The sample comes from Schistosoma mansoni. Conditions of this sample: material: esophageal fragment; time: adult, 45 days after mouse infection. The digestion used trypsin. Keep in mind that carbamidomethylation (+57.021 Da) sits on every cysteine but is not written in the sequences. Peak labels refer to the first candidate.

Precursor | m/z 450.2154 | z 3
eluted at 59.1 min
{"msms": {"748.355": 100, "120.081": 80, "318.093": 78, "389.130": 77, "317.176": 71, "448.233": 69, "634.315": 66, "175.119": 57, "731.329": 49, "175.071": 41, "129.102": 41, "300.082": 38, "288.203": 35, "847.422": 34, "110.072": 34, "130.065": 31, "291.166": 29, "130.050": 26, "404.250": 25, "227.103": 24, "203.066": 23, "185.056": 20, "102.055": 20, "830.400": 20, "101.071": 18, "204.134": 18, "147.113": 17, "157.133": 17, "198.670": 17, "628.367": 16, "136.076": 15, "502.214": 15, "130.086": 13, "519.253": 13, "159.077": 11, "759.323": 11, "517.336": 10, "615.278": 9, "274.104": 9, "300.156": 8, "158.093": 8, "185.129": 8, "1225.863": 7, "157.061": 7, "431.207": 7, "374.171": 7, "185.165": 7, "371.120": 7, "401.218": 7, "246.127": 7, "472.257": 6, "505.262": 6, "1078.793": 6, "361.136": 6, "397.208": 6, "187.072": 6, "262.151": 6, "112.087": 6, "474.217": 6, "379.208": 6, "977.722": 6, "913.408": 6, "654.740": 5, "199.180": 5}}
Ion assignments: {"748.355": "y5", "318.093": "b3", "389.130": "b4", "448.233": "y3", "634.315": "y4", "175.119": "y1", "731.329": "y5-17", "175.071": "a2", "300.082": "b3-18", "288.203": "y2", "847.422": "y6", "203.066": "b2", "185.056": "b2-18", "830.400": "y6-17", "157.133": "internal AI-28", "502.214": "b5", "159.077": "internal DA-28", "274.104": "internal SDA", "300.156": "internal DAI", "158.093": "y1-17", "185.129": "internal AI", "431.207": "y3-17", "371.120": "b4-18", "361.136": "a4", "187.072": "internal DA", "112.087": "Imm-R-17", "474.217": "a5"}
Proposed sequence: DSDAIVNWCLR
Assignment confidence: high
Modified residues: only the fixed ones | Chemical formula: C57H89N17O19S | Theoretical neutral mass: 1347.6241 Da | Precursor error: +0.2 ppm | Precursor neutral mass: 1347.624 Da